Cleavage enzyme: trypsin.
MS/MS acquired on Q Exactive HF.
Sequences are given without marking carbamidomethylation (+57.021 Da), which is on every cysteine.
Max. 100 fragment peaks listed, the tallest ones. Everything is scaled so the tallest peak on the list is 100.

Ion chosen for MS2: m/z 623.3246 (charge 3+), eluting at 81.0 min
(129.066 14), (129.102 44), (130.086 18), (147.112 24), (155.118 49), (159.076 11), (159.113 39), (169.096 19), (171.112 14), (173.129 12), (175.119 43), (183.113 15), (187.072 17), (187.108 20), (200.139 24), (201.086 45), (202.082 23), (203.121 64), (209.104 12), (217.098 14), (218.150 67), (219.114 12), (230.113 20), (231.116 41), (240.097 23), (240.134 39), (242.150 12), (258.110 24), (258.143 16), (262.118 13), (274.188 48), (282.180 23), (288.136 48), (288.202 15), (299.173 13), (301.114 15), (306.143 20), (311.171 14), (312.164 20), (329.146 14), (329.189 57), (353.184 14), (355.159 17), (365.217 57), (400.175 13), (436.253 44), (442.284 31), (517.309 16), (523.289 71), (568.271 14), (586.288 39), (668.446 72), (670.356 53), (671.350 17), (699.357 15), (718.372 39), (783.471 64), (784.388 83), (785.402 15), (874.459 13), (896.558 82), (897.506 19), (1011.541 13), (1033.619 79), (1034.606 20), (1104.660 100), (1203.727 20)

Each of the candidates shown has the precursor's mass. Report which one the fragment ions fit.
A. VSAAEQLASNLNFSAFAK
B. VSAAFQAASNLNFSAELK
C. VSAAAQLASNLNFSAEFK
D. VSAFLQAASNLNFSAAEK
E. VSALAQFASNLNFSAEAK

VSAAEQLASNLNFSAFAK, candidate A.

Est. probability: 99%
Assignments: [(147.112, "y1"), (218.150, "y2"), (365.217, "y3"), (183.113, "y3^2"), (436.253, "y4"), (523.289, "y5"), (670.356, "y6"), (784.388, "y7"), (1011.541, "y9"), (187.108, "b2"), (258.143, "b3"), (586.288, "b6"), (699.357, "b7"), (129.102, "y1-H2O"), (130.086, "y1-NH3"), (200.139, "y2-H2O"), (169.096, "b2-H2O"), (240.134, "b3-H2O"), (311.171, "b4-H2O"), (568.271, "b6-H2O"), (159.113, "a2"), (230.113, "SAA internal"), (288.136, "FSA-H2O internal"), (306.143, "FSA internal"), (329.146, "AEQ internal")]